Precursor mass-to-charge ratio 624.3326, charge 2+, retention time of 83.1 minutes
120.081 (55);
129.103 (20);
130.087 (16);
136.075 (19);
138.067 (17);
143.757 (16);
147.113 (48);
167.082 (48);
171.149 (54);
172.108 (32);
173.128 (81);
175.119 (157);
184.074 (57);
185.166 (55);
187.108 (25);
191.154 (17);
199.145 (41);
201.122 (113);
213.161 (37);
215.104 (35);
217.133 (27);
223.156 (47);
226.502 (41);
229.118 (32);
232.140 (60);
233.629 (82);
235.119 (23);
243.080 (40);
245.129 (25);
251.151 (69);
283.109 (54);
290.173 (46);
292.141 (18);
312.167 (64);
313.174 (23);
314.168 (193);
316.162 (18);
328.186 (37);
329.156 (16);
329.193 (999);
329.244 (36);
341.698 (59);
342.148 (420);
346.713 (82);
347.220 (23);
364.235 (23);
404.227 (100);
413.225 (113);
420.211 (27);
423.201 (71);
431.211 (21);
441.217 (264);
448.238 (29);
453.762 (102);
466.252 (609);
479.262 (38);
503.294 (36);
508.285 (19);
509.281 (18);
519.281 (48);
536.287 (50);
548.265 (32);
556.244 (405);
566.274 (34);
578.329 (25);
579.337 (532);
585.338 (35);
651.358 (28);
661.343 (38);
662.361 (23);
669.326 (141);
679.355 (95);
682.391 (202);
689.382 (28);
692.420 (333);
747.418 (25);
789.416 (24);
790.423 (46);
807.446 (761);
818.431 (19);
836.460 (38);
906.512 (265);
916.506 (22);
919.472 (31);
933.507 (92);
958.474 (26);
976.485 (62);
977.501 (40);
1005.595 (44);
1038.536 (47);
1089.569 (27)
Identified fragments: 171.149 (internal VV-CO) | 175.119 (y1) | 187.108 (internal VD-CO) | 199.145 (internal VV) | 201.122 (internal DI-CO) | 215.104 (internal VD) | 223.156 (internal LH-CO) | 229.118 (internal DI) | 232.140 (y2) | 235.119 (internal HP) | 243.080 (b2) | 251.151 (internal LH) | 290.173 (y5^2) | 292.141 (internal HPG) | 312.167 (y3-NH3) | 314.168 (internal VVD) | 328.186 (internal VDI) | 329.193 (y3) | 342.148 (b3) | 346.713 (y6^2) | 364.235 (internal ILH) | 404.227 (y7^2) | 413.225 (a4) | 441.217 (b4) | 448.238 (y4-H2O) | 453.762 (y8^2) | 466.252 (y4) | 479.262 (internal DILH) | 503.294 (y9^2) | 556.244 (b5) | 579.337 (y5) | 669.326 (b6) | 692.420 (y6) | 790.423 (y7-NH3) | 807.446 (y7) | 906.512 (y8) | 919.472 (b8)
Sequence: [Gln->pyro-Glu]-QMVVDILHPGR
ID confidence: 99%
Chemical formula: C55H90N16O15S
Calculated mass: 1246.6492 Da
Precursor error: +1.1 ppm
Share of listed intensity explained: 75%
Neutral mass: 1246.651 Da

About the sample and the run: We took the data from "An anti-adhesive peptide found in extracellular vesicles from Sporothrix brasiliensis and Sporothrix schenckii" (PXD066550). Organism(s): Sporothrix sp. Peptides were generated by digestion with trypsin. Instrument = Orbitrap Exploris 480; fragmentation = HCD.